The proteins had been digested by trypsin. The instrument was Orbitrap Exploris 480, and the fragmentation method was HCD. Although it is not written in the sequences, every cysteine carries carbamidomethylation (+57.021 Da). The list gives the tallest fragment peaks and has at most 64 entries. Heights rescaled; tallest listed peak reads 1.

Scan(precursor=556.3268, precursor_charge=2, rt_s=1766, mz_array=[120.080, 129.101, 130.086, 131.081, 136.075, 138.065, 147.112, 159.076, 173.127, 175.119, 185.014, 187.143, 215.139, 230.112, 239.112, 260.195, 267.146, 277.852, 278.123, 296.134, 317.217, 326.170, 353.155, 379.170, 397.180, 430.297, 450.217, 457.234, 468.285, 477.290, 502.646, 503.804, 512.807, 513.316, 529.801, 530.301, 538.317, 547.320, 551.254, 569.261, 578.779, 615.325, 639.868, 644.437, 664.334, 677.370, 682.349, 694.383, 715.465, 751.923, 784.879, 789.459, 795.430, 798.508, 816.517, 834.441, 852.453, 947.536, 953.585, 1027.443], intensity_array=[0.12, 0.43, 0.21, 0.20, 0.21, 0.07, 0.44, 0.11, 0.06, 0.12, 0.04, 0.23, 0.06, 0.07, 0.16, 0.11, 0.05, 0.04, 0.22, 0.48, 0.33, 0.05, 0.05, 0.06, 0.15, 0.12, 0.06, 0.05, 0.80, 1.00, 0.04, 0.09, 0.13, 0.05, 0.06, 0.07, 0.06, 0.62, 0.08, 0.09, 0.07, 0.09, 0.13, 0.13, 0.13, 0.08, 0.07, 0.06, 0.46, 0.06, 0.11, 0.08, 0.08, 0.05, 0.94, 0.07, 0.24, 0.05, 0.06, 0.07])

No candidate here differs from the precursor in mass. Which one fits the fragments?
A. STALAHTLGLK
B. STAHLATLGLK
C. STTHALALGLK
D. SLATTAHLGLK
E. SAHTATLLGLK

Choose E, SAHTATLLGLK.

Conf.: near certain
Annotation: y1 at 147.112, y2 at 260.195, y3 at 317.217, y4 at 430.297, y6 at 644.437, y7 at 715.465, y8 at 816.517, y9 at 953.585, y9²⁺ at 477.290, y10²⁺ at 512.807, b2 at 159.076, b3 at 296.134, b4 at 397.180, b6 at 569.261, b7 at 682.349, b8 at 795.430, b9 at 852.453, y1-H2O at 129.101, y1-NH3 at 130.086, y8-H2O at 798.508, y9-H2O²⁺ at 468.285, y10-H2O²⁺ at 503.804, b3-H2O at 278.123, b4-H2O at 379.170, b6-H2O at 551.254, b7-H2O at 664.334, b9-H2O at 834.441, b10-H2O at 947.536, a2 at 131.081, p-H2O²⁺ at 547.320, int. TL-CO at 187.143, int. TL at 215.139, int. HT at 239.112